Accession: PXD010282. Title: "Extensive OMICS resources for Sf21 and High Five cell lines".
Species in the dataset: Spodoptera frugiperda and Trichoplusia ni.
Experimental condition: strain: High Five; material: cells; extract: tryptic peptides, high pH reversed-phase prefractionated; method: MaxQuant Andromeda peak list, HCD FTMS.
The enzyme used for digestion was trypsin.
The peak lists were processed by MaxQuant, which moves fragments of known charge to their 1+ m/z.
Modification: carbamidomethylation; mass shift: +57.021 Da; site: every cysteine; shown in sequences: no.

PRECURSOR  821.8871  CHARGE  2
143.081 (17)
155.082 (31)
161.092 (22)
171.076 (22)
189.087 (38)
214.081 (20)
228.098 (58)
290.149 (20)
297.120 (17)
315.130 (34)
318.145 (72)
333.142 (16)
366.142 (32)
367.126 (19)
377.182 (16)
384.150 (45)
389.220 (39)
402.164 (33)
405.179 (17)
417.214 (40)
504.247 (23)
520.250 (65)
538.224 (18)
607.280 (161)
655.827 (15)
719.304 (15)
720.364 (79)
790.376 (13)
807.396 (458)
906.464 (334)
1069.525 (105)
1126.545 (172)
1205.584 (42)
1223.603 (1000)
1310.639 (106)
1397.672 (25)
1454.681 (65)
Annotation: 1223.603 (y13), 807.396 (y9), 906.464 (y10), 1126.545 (y12), 607.280 (y7), 1310.639 (y14), 1069.525 (y11), 720.364 (y8), 318.145 (int PGY), 1454.681 (y16), 520.250 (y6), 228.098 (b3-H2O), 1205.584 (y13-H2O), 417.214 (int PGYV), 189.087 (b2), 315.130 (b4-H2O), 402.164 (b5-H2O), 155.082 (int PG), 1397.672 (y15), 504.247 (int PGYVS), 161.092 (a2), 171.076 (b2-H2O), 405.179 (int SPGY), 333.142 (b4), 719.304 (b8-H2O), 655.827 (y14++), 790.376 (y9-NH3)
Sequence: STGSSPGYVSLSGGSGSR [firm]
Mods: none
Molecular formula: C66H107N21O28
Error: +0.1 ppm
Explained intensity: 93%
Cleavages seen: 11 of 17
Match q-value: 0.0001
Protein: protein kinase C (LOC113491871, A0A7E5V9B5)
Residues: 316-333
Stretches of unproven order: S1-T2, G13-R18